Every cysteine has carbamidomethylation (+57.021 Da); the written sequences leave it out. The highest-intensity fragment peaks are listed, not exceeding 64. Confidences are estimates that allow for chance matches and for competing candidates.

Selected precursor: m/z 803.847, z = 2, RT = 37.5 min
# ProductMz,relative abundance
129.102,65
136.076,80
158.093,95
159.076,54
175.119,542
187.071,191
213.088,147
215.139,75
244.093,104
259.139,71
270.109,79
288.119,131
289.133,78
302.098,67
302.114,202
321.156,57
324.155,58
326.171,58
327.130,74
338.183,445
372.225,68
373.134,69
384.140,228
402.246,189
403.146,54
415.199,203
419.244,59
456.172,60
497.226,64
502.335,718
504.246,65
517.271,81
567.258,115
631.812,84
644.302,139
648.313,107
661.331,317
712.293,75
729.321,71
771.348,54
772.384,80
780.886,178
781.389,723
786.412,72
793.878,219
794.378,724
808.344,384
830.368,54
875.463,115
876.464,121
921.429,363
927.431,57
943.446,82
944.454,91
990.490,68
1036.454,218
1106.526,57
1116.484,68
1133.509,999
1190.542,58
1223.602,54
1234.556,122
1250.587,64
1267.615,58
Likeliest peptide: ADGETPDICMDNIR
Assignment confidence: 99%
Other contenders: none found
Elemental formula: C63H103N19O26S2
Theoretical neutral mass: 1605.6763 Da
Bonds covered: 11 of 13
Observed mass: 1605.679 Da
What each peak is: y9+ = 1133.51; y1+ = 175.12; y6+ = 808.34; y7+ = 921.43; y8+ = 1036.45; b2+ = 187.07; y3+ = 402.25; internal GET = 288.12; y10+ = 1234.56; y9++ = 567.26; y5+ = 648.31; b3+ = 244.09; y1-NH3+ = 158.09; y4+ = 517.27; internal GET-H2O = 270.11; b4+ = 373.13; y9-NH3+ = 1116.48; internal DGE = 302.10; b5-H2O+ = 456.17; internal PDI = 326.17; a2+ = 159.08; internal DGET = 403.15

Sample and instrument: The sample under study is from Homo sapiens. Sample details: clinical group: histologically normal; time: adult; material: monocytes; extract: basic reversed-phase peptide fractionation; method: basic reversed-phase fractionation, LTQ Orbitrap Elite; fraction: 27. Fragmentation = HCD.